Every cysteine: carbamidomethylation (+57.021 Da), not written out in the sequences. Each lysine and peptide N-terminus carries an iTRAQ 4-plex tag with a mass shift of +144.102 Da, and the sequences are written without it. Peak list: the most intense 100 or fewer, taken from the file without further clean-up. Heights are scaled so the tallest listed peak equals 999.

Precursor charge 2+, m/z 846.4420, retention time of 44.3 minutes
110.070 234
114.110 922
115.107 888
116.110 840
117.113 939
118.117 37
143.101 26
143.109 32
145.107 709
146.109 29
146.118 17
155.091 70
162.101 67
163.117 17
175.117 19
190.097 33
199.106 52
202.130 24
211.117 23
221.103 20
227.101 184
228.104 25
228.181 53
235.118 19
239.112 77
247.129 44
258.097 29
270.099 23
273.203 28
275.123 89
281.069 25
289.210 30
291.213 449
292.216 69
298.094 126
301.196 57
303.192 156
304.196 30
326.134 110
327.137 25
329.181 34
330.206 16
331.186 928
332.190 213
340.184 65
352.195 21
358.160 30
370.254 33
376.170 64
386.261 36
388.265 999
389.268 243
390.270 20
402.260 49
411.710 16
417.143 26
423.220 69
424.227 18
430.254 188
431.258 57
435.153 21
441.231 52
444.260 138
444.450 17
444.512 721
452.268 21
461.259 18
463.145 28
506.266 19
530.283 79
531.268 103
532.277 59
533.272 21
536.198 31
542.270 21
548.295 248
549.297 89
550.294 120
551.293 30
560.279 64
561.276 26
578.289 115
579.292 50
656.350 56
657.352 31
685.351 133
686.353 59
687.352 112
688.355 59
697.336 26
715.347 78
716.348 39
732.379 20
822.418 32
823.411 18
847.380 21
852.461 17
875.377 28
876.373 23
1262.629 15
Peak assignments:
ion	m/z
y1	291.213
y2	388.265
y3	548.295
y4	685.351
y5	822.418
y5(2+)	411.710
y9	1262.629
b1	331.186
b2	430.254
b4	656.350
y1-18	273.203
y2-18	370.254
y3-18	530.283
y3-17	531.268
b6-18	852.461
a1	303.192
a2	402.260
PE-28 internal	199.106
TH-28 internal	211.117
TH-18 internal	221.103
PE internal	227.101
TH internal	239.112
HH-28 internal	247.129
HC-28 internal	270.099
HH internal	275.123
HC internal	298.094
PEI internal	340.184
ITH internal	352.195
THH-18 internal	358.160
THH internal	376.170
HHC internal	435.153
PEIT internal	441.231
THHC internal	536.198
PEITH internal	578.289
PEITHH internal	715.347
Imm-H	110.070
intact tag	145.107
reporter ion	114.110
reporter ion	115.107
reporter ion	116.110
reporter ion	117.113
reporter ion isotope	118.117
intact tag isotope	146.109
PE internal isotope	228.104
y1 isotope	292.216
a1 isotope	304.196
b1 isotope	332.190
y2 isotope	389.268
y2 2nd isotope	390.270
b2 isotope	431.258
y3-17 isotope	532.277
y3-17 2nd isotope	533.272
y3 isotope	549.297
PEITH internal isotope	579.292
b4 isotope	657.352
y4 isotope	686.353
PEITHH internal isotope	716.348
y5 isotope	823.411
Sequence: WVPEITHHCPK
Conf.: 0.99
Modified residues: only the fixed ones
Chemical formula: C72[13C]6H118N20[15N]2O18S
Calculated monoisotopic mass: 1690.8857 Da
Precursor mass error: -9.6 ppm
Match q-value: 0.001
Source protein: Cell division control protein 42 homolog (CDC42, P60953)
Residues: 97-107
Taxon: Homo sapiens
Observed mass: 1690.869 Da
Order not fixed by the main ion series: P3-E4, I5-T6

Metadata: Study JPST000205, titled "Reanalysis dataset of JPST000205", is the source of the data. Sample origin: Homo sapiens. Experimental condition: strain: HCT116; material: cells; health: colorectal cancer; itraq mix: metastatic clone (116, 117) vs non-metastatic parent clone (114, 115). Proteolytic enzyme: trypsin. The mass spectrometer used for acquisition was LTQ Orbitrap Velos.